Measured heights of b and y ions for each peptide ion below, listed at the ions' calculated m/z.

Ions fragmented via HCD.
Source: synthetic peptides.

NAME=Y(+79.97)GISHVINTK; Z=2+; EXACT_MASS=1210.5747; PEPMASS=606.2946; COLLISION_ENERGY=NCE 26
m/z | intensité | attribution
----- | ----- | -----
147.113 | 40 | y1
248.160 | 52 | y2
301.058 | 14 | b2
362.203 | 80 | y3
399.727 | 53 | y7++
414.142 | 22 | b3
456.269 | 27 | y8++
475.287 | 56 | y4
482.718 | 7 | b8++
484.780 | 33 | y9++
501.174 | 18 | b4
533.242 | 11 | b9++
574.356 | 52 | y5
638.233 | 36 | b5
711.415 | 56 | y6
737.302 | 57 | b6
798.447 | 100 | y7
850.386 | 74 | b7
964.429 | 59 | b8
1065.476 | 19 | b9

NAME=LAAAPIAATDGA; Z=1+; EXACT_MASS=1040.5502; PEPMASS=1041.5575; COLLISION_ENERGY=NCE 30
m/z | intensité | attribution
----- | ----- | -----
185.128 | 16 | b2
256.166 | 71 | b3
327.203 | 64 | b4
424.255 | 94 | b5
434.188 | 12 | y5
505.225 | 30 | y6
537.340 | 77 | b6
608.377 | 46 | b7
679.414 | 17 | b8
715.362 | 100 | y8

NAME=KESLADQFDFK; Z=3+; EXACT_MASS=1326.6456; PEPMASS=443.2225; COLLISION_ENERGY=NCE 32
m/z | intensité | attribution
----- | ----- | -----
147.113 | 32 | y1
258.145 | 32 | b2
265.153 | 2 | b5++
278.642 | 3 | y4++
294.181 | 100 | y2
322.666 | 2 | b6++
345.177 | 17 | b3
409.208 | 40 | y3
458.261 | 63 | b4
529.298 | 29 | b5
556.277 | 49 | y4
644.325 | 21 | b6
684.335 | 9 | y5
772.384 | 4 | b7
799.362 | 13 | y6
870.399 | 2 | y7

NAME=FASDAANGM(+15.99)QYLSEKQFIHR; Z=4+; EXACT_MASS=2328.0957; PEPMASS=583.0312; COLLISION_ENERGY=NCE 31
m/z | intensité | attribution
----- | ----- | -----
175.119 | 42 | y1
219.113 | 100 | b2
306.145 | 10 | b3
312.178 | 36 | y2
414.746 | 15 | y6++
421.172 | 12 | b4
425.262 | 26 | y3
479.267 | 10 | y7++
492.209 | 25 | b5
522.783 | 72 | y8++
551.612 | 5 | y13+++
563.246 | 18 | b6
572.330 | 46 | y4
579.325 | 88 | y9++
660.857 | 80 | y10++
700.389 | 53 | y5
724.886 | 66 | y11++
734.310 | 16 | b8
798.404 | 22 | y12++
826.914 | 59 | y13++
828.484 | 19 | y6
883.936 | 47 | y14++
919.454 | 28 | y15++
954.973 | 10 | y16++
957.526 | 12 | y7
1044.558 | 37 | y8
1157.643 | 21 | y9
1320.706 | 4 | y10

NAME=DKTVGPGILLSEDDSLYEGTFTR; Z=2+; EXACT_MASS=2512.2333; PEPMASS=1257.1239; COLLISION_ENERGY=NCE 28
m/z | intensité | attribution
----- | ----- | -----
175.119 | 16 | y1
244.129 | 17 | b2
276.167 | 9 | y2
345.177 | 25 | b3
423.235 | 16 | y3
444.245 | 51 | b4
501.267 | 32 | b5
524.283 | 9 | y4
581.304 | 59 | y5
655.341 | 13 | b7
710.347 | 30 | y6
768.425 | 68 | b8
873.410 | 38 | y7
881.509 | 47 | b9
986.494 | 12 | y8
994.593 | 45 | b10
1006.994 | 65 | y18++
1035.505 | 100 | y19++
1073.526 | 66 | y9
1081.625 | 10 | b11
1085.039 | 38 | y20++
1135.563 | 23 | y21++
1188.553 | 35 | y10
1199.610 | 90 | y22++
1210.668 | 9 | b12
1303.580 | 18 | y11
1432.623 | 18 | y12
1440.722 | 17 | b14
1519.655 | 27 | y13
1632.739 | 10 | y14

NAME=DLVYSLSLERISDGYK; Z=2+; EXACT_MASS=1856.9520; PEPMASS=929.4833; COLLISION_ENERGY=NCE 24
m/z | intensité | attribution
----- | ----- | -----
147.113 | 24 | y1
229.118 | 24 | b2
310.176 | 5 | y2
328.187 | 32 | b3
367.198 | 100 | y3
482.225 | 8 | y4
569.257 | 15 | y5
578.282 | 5 | b5
682.341 | 8 | y6
684.362 | 13 | y12++
765.894 | 47 | y13++
774.899 | 5 | b14++
815.428 | 29 | y14++
838.442 | 18 | y7
871.970 | 59 | y15++
967.484 | 13 | y8
1080.568 | 8 | y9
1167.600 | 28 | y10
1176.626 | 8 | b10
1280.684 | 13 | y11
1289.710 | 15 | b11
1367.717 | 26 | y12
1376.742 | 8 | b12
1491.769 | 94 | b13
1530.780 | 29 | y13
1548.790 | 10 | b14
1711.854 | 21 | b15

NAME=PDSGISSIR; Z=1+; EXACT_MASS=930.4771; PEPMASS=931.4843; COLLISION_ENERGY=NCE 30
m/z | intensité | attribution
----- | ----- | -----
175.119 | 17 | y1
288.203 | 3 | y2
357.140 | 5 | b4
375.235 | 2 | y3
470.225 | 5 | b5
557.257 | 4 | b6
632.373 | 2 | y6
644.289 | 2 | b7
719.405 | 100 | y7
757.373 | 2 | b8
834.432 | 2 | y8

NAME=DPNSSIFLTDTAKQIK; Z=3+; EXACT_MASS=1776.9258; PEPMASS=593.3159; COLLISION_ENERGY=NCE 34
m/z | intensité | attribution
----- | ----- | -----
147.113 | 40 | y1
213.087 | 37 | b2
260.197 | 19 | y2
294.197 | 2 | y5++
327.130 | 18 | b3
344.721 | 23 | y6++
388.255 | 21 | y3
402.235 | 14 | y7++
414.162 | 14 | b4
452.759 | 52 | y8++
501.194 | 7 | b5
509.301 | 44 | y9++
516.350 | 27 | y4
582.835 | 81 | y10++
587.388 | 28 | y5
614.278 | 15 | b6
639.377 | 21 | y11++
682.893 | 16 | y12++
688.435 | 39 | y6
761.346 | 19 | b7
783.430 | 15 | y14++
803.462 | 51 | y7
874.430 | 4 | b8
904.510 | 100 | y8
1017.594 | 40 | y9
1164.662 | 35 | y10
1277.746 | 3 | y11
1364.778 | 3 | y12